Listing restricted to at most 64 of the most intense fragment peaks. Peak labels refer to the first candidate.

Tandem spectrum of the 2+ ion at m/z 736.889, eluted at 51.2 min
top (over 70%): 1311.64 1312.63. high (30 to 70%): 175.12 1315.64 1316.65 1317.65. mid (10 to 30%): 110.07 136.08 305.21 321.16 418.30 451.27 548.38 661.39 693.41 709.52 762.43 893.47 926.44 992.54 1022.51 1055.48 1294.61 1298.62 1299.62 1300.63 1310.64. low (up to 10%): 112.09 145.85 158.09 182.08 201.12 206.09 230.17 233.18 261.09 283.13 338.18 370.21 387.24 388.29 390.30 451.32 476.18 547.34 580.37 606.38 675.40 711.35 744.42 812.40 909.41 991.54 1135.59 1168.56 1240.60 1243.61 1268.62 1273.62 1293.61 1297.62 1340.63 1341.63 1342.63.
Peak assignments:
  175.12 y1
  338.18 y2
  451.27 y3
  711.35 y5
  812.40 y6
  926.44 y7
  1055.48 y8
  418.30 b1
  547.34 b2
  661.39 b3
  762.43 b4
  893.47 b5
  1022.51 b6
  1135.59 b7
  158.09 y1-NH3
  321.16 y2-NH3
  909.41 y7-NH3
  744.42 b4-H2O
  390.30 a1
  476.18 ENTM internal
  112.09 imm(R-NH3)
  136.08 imm(Y)
  305.21 whole tag
Candidate peptides:
1. [TMTpro]-LENTMELYR | 99%
Elemental formula: C58[13C]7H106N14[15N]2O20S | Calculated monoisotopic mass: 1471.7666 Da | Cleavages seen: 8 of 8 | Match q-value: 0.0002 | Protein: Inositol hexakisphosphate and diphosphoinositol-pentakisphosphate kinase 2 (PPIP5K2, O43314) | Position in protein: 742-750 | Species: Homo sapiens | Observed mass: 1471.763 Da | Order not fixed by the main ion series: none

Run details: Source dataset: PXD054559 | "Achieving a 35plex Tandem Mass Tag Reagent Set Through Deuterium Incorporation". Species: Homo sapiens. Experimental condition: material: cells. Protease used: trypsin. Fragmentation by HCD.